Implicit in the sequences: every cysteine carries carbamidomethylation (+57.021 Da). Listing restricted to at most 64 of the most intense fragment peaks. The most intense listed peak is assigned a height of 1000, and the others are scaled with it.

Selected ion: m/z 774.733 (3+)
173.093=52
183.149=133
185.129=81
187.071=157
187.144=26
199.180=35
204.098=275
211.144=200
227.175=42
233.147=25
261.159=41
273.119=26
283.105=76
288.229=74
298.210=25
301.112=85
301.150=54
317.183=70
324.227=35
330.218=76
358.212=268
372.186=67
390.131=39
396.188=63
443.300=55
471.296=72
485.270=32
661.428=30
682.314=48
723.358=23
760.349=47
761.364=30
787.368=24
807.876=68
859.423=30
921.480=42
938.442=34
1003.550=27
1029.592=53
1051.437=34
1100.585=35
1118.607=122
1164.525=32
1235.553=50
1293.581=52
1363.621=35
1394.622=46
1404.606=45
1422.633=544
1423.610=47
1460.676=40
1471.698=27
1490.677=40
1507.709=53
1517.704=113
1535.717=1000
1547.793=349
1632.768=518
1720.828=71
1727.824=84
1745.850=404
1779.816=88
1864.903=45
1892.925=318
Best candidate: TAQALM(ox)DFNREELPLFILAN - 99%
Modifications: oxidation on M6
Theoretical neutral mass: 2321.1726 Da
Matched intensity: 71%
Backbone bonds with an ion: 12 of 19
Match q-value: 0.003
Measured neutral mass: 2321.177 Da
Cleavage: one end was not made by the enzyme
Residues the ladder does not order: T1-A2, M6-E11, A19-N20
Ion assignments:
173.093  b2
183.149  internal-LP-CO
185.129  internal-AL
187.071  y2-NH3
199.180  internal-IL-CO
204.098  y2
211.144  internal-LP
227.175  internal-IL
261.159  internal-LF
298.210  internal-ILA
301.150  b3
317.183  y3
324.227  internal-LPL
358.212  internal-PLF
372.186  b4
471.296  internal-LPLF
485.270  b5
807.876  b14-H2O²⁺
938.442  b16-NH3²⁺
1029.592  y9
1293.581  b11
1404.606  b12-H2O
1422.633  b12
1517.704  b13-H2O
1535.717  b13
1632.768  b14
1727.824  b15-H2O
1745.850  b15
1892.925  b16

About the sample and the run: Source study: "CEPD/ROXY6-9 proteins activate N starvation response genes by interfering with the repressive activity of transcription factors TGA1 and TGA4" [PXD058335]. Sample species: Arabidopsis thaliana. The sample: strain: Col-0; material: root; treatment: biotin 150 µM, 1 h; extract: streptavidin pull-down of biotinylated proteins. Protease for the digest: trypsin. The spectra were recorded on Q Exactive HF. The software merged each recognised isotope cluster into one peak at charge 1.